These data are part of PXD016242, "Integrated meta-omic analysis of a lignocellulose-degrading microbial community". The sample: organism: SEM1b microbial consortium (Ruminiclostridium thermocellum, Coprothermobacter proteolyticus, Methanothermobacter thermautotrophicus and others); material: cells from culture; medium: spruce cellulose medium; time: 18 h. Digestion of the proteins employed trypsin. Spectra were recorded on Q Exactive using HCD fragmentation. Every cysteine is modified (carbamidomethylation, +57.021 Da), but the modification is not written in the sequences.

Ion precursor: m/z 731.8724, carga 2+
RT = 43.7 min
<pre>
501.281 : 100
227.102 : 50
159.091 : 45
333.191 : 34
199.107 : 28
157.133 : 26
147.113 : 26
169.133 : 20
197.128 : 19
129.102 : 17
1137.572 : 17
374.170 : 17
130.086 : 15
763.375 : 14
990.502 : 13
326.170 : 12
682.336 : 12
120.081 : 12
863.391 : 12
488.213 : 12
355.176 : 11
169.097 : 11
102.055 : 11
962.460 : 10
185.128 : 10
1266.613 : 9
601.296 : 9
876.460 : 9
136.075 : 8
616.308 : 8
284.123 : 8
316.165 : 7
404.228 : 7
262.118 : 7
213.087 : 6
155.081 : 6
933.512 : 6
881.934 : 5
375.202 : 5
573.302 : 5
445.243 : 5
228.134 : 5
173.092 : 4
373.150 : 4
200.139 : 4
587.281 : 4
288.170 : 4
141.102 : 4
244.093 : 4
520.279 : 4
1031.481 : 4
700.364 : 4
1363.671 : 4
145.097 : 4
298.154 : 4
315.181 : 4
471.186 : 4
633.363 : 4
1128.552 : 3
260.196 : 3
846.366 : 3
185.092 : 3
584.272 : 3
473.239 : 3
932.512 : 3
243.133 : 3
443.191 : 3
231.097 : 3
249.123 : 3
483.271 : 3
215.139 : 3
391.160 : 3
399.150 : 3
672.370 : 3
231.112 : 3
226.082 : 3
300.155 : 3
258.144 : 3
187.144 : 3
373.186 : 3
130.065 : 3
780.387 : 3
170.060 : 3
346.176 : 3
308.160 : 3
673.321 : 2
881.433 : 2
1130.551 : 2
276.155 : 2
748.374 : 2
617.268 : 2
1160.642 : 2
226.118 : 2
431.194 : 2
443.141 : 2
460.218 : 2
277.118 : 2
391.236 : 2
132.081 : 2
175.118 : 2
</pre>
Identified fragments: 147.113 y1 +K, 333.191 y2 +W, 404.228 y3 +A, 501.281 y4 +P, 616.308 y5 +D, 763.375 y6 +F, 876.460 y7 +L, 990.502 y8 +N, 1137.572 y9 +F, 1266.613 y10 +E, 1363.671 y11 +P, 682.336 y11(2+), 197.128 b2 +VP, 326.170 b3 +E, 473.239 b4 +F, 587.281 b5 +N, 700.364 b6 +L, 962.460 b8 +FD, 1130.551 b10 +PA, 129.102 y1-18, 130.086 y1-17, 315.181 y2-18, 316.165 y2-17, 483.271 y4-18, 373.186 y6-18(2+), 308.160 b3-18, 169.133 a2, 445.243 a4, 672.370 a6, 141.102 internal-PA-28, 169.097 internal-PA, 185.092 internal-DP-28, 199.107 internal-PE-28, 200.139 internal-NL-28, 213.087 internal-DP, 227.102 internal-PE, 228.134 internal-NL, 249.123 internal-EF-28, 262.118 internal-FN, 277.118 internal-EF, 284.123 internal-DPA, 355.176 internal-PAW, 373.150 internal-EFN-18, 374.170 internal-PEF, 375.202 internal-FNL, 391.160 internal-EFN, 431.194 internal-FDPA, 488.213 internal-PEFN, 601.296 internal-PEFNL, 102.055 E immonium, 120.081 F immonium, 159.091 W immonium
Leading candidate: VPEFNLFDPAWK [99%]
PTMs: none
Elemental formula: C72H99N15O18
Calculated monoisotopic mass: 1461.7293 Da
Precursor mass error: +0.7 ppm
Intensity explained: 77%
Order taken from the database: none